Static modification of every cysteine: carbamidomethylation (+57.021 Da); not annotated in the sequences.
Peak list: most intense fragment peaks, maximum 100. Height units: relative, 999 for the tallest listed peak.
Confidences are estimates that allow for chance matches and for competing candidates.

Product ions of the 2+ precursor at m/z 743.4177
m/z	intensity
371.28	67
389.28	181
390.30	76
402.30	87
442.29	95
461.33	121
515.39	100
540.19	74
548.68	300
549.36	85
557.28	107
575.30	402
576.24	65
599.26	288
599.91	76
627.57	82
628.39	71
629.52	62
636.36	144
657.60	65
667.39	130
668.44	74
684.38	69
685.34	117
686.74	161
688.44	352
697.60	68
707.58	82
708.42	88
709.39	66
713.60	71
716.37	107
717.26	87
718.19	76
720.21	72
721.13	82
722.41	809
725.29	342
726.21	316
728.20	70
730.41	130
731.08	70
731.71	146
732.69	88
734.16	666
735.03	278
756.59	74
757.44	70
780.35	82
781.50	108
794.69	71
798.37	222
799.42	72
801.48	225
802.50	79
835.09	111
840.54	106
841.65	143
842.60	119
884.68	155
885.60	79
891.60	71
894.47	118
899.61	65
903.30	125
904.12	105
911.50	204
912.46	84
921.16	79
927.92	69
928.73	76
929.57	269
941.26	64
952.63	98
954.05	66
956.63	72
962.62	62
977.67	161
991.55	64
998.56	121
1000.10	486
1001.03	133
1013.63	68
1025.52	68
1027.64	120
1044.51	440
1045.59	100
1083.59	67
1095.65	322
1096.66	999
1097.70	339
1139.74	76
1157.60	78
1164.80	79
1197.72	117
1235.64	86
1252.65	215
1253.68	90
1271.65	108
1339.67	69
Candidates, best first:
1) ITNLDQLLNNISK: high
Modified residues: none
Elemental formula: C64H112N18O22
Theoretical neutral mass: 1484.8199 Da
Precursor error: +0.7 ppm
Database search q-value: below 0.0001
Peak annotations: b4 = 442.29, y4 = 461.33, b5-NH3 = 540.19, b5 = 557.28, y5 = 575.30, y5 iso1 = 576.24, y11²⁺ = 636.36, b6-H2O = 667.39, b6 = 685.34, y6 = 688.44, precursor-H2O²⁺ = 734.16, b7-H2O = 780.35, b7 = 798.37, b7 iso1 = 799.42, y7 = 801.48, y7 iso1 = 802.50, b8-NH3 = 894.47, b8 = 911.50, y8 = 929.57, b9 = 1025.52, y9 = 1044.51, y9 iso1 = 1045.59, y10 = 1157.60, b11-NH3 = 1235.64, b11 = 1252.65, y11 = 1271.65, b12 = 1339.67

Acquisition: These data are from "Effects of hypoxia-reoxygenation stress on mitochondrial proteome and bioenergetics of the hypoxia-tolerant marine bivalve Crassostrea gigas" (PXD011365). The origin of the sample is Magallana gigas. Sample details: material: gill mitochondria; extract: phosphoprotein-enriched mitochondrial proteins. Proteins were proteolysed with trypsin. Fragments were measured at unit resolution, so match them within 0.5 m/z.